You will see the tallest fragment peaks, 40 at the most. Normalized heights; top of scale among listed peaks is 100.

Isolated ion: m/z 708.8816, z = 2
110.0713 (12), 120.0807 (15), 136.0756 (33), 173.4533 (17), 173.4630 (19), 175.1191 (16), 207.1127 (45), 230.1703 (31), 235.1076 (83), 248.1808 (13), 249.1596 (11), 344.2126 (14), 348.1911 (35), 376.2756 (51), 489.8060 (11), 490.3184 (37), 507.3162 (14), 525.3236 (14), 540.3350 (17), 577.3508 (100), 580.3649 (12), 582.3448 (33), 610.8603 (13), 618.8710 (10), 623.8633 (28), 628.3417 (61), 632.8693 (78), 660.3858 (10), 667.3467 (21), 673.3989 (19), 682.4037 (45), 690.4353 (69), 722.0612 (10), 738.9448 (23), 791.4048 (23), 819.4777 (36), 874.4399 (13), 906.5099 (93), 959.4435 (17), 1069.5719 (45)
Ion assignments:
- 376.2756: y(1) +K[TMT6plex]
- 490.3184: y(2) +N
- 577.3508: y(3) +S
- 690.4353: y(4) +L
- 819.4777: y(5) +E
- 906.5099: y(6) +S
- 1069.5719: y(7) +Y
- 235.1076: b(2) +SF
- 348.1911: b(3) +L
- 207.1127: a(2)
- 120.0807: imm(F)
- 136.0756: imm(Y)
- 230.1703: cleaved tag
Call: SFLYSELSNK[TMT6plex]
Assignment confidence: 0.99
Competing matches: nothing close
Chemical formula: C62[13C]4H102N13[15N]O20
Theoretical neutral mass: 1415.7499 Da
Error: -0.9 ppm
Matched intensity: 54%
Bond coverage: 8 of 9
Neutral mass: 1415.749 Da

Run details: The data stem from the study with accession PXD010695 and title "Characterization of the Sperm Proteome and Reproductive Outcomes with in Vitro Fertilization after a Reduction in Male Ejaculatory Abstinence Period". The sample comes from Homo sapiens. Digestion was done with trypsin. Mass spectrometer: Orbitrap Fusion. Fragmentation method: HCD.